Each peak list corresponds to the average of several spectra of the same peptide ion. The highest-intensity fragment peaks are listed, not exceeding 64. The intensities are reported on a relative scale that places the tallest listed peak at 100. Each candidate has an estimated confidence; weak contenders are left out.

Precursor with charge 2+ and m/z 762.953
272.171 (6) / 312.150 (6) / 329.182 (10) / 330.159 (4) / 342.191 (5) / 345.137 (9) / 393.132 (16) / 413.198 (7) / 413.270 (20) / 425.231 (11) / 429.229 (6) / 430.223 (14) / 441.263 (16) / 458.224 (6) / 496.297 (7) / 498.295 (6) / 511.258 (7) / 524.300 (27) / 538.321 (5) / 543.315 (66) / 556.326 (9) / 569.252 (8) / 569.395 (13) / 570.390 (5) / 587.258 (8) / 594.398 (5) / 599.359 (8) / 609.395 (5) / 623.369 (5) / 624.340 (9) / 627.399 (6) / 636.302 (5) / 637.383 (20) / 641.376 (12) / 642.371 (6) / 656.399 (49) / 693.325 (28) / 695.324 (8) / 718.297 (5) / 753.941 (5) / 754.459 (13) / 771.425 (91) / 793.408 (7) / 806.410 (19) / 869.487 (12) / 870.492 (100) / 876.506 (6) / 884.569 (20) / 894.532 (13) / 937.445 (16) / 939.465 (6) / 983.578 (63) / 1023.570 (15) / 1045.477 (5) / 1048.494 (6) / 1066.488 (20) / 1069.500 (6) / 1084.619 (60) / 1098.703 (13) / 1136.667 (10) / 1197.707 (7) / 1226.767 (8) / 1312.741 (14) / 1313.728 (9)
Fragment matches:
y8	870.492
y7	771.425
y5	543.315
y9	983.578
y10	1084.619
y6	656.399
b5-H2O	524.300
a4	413.270
b6-H2O	637.383
b4	441.263
y12	1312.741
b7	754.459
b8	869.487
internal VDLP	425.231
y12 M+1	1313.728
y11++	599.359
y11	1197.707
internal TLVD	429.229
internal DIT-H2O	312.150
precursor-H2O++	753.941
internal DIT	330.159
Leading candidate: VLDITLVDLPGITR
Probability: 99%
Modifications: none | Elemental formula: C69H121N17O21 | Monoisotopic mass: 1523.8923 Da | Intensity explained: 60%

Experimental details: Taxon: Zea mays. Tandem mass spectra were obtained by CID.